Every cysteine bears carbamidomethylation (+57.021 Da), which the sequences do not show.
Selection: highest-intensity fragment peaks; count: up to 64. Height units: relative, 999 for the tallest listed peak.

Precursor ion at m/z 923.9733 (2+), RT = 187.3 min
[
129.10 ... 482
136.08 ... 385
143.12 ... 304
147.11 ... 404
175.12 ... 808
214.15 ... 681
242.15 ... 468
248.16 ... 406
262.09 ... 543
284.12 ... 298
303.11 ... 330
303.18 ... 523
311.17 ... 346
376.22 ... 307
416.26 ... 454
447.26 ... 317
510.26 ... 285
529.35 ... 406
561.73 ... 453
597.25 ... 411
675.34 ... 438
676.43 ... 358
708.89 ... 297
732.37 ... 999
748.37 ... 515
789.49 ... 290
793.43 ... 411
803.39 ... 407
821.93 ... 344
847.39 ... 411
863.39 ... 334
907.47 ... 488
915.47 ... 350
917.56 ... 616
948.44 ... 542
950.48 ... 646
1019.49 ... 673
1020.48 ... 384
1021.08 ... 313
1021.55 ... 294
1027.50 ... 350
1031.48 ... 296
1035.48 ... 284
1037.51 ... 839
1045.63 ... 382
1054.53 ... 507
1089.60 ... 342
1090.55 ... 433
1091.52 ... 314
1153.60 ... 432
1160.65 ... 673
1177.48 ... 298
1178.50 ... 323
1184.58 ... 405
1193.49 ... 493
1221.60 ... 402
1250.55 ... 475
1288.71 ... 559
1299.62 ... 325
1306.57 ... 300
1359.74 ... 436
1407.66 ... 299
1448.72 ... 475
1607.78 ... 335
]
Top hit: GFGPEAQDQGALFLIQR - near certain
PTMs: none
Formula: C83H127N23O25
Calculated mass: 1845.9373 Da
Matched intensity: 25%
Bonds covered: 12 of 16
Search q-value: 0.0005
Explained peaks: y1 = 175.12, int GAL = 242.15, int GPE = 284.12, y2 = 303.18, y3 = 416.26, y4 = 529.35, y6 = 789.49, y14++ = 793.43, y15++ = 821.93, precursor-NH3++ = 915.47, y8 = 917.56, y9 = 1045.63, y10 = 1160.65, y11 = 1288.71, y12 = 1359.74
Probably co-isolated: NM[Oxidation]ITGAAQM[Oxidation]DGAILVCAATDGPMAQTK, charge 3, m/z 923.43; its peaks: y1 = 147.11, y2 = 248.16, b2 = 262.09, y3 = 376.22, y7 = 732.37, y8 = 847.39, y9 = 948.44, y12 = 1250.55

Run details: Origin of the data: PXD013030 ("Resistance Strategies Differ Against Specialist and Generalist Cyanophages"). Protease: trypsin. The spectra come from Q Exactive, and fragmentation was by HCD.